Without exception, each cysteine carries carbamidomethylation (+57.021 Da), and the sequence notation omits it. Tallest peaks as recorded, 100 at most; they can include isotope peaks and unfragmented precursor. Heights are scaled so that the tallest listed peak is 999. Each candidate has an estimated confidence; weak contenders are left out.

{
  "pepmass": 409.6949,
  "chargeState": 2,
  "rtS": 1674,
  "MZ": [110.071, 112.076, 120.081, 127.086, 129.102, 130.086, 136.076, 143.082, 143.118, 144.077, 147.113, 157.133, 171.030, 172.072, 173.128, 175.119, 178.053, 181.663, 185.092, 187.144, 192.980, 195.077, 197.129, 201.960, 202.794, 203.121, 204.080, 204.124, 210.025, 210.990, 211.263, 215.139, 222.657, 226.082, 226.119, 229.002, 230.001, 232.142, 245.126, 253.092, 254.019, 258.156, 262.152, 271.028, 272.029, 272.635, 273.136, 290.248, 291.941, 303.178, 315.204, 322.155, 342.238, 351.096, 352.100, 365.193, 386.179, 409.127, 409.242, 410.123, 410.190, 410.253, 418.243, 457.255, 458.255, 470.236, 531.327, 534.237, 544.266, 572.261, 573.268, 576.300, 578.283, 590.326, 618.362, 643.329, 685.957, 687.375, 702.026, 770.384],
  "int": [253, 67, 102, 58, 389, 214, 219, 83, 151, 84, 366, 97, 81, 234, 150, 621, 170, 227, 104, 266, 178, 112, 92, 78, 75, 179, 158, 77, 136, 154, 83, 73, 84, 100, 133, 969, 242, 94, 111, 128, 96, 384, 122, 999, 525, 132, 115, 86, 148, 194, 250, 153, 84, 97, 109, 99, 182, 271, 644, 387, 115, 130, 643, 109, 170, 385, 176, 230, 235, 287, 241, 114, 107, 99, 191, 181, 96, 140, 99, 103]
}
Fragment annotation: y1 at 175.119, y2 at 322.155, y4 at 534.237, b2 at 172.072, y2-64 at 258.156, y4-64 at 470.236, a2 at 144.077
Proposed sequence: NGIPDM[Oxidation]R
Certainty: fairly high
Mods: oxidation on M6; Elemental formula: C32H55N11O12S; Calculated mass: 817.3752 Da; Matched intensity: 13%; Backbone bonds with an ion: 4 of 6; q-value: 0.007; Protein: Phenylalanine--tRNA ligase alpha subunit (pheS, P9WFU3); Residues: 318-324; Species: Mycobacterium tuberculosis

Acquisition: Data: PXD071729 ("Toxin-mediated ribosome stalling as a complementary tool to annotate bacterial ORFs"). Source species: Mycobacterium tuberculosis H37Rv. Proteins were proteolysed with trypsin. The measurements were made on Orbitrap Eclipse.